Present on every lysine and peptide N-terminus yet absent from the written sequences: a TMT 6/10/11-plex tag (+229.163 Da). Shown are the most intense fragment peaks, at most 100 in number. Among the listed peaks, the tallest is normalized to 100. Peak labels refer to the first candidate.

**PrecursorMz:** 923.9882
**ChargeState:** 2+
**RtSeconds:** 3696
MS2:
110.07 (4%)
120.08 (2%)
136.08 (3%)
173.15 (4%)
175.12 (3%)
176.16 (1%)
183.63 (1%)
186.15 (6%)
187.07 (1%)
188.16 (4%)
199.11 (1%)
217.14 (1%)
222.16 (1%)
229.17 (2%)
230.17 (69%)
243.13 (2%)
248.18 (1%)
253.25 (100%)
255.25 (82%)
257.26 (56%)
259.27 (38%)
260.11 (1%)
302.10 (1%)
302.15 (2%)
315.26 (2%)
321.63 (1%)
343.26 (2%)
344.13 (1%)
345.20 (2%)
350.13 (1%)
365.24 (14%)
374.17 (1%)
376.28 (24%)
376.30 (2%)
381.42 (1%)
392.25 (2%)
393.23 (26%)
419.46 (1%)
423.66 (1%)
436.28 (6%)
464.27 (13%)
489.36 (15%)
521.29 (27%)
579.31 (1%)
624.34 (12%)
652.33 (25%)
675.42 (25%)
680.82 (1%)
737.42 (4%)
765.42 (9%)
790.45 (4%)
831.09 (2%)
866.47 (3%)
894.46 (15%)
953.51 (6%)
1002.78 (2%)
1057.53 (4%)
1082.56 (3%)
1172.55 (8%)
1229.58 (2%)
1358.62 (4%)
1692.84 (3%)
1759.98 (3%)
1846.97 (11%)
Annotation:
* 230.17 = whole tag
* 521.29 = b3
* 393.23 = b1
* 675.42 = y4
* 652.33 = b4
* 376.28 = y1
* 894.46 = b6
* 489.36 = y2
* 365.24 = a1
* 464.27 = b2
* 624.34 = a4
* 1846.97 = prec
* 765.42 = b5
* 1172.55 = b8
* 953.51 = y6
* 436.28 = a2
* 790.45 = y5
* 737.42 = a5
* 1057.53 = b7
* 1358.62 = b10
* 1082.56 = y7
* 136.08 = immonium Y
* 866.47 = a6
* 1229.58 = b9
* 302.15 = int GML
* 374.17 = int MLE
* 302.10 = int DGE
* 260.11 = int AGM
Ranked matches:
- YAGMLEYDGELK | confident, 99%
Modifications: only the fixed ones
Mass error: +1.6 ppm
Explained intensity: 50%
Cleavages seen: 11 of 11
Protein match: 2,3-bisphosphoglycerate-independent phosphoglycerate mutase (KIW84_033850, A0A9D5B3P8)
Location: 315-326
Taxon: Pisum sativum
Measured neutral mass: 1845.962 Da
Stretches of unproven order: none

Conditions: Species of origin: Lathyrus oleraceus subsp. oleraceus. Recorded for this sample: material: seed protein isolate. The protein sample was treated with trypsin for digestion. Note that the instrument was Q Exactive.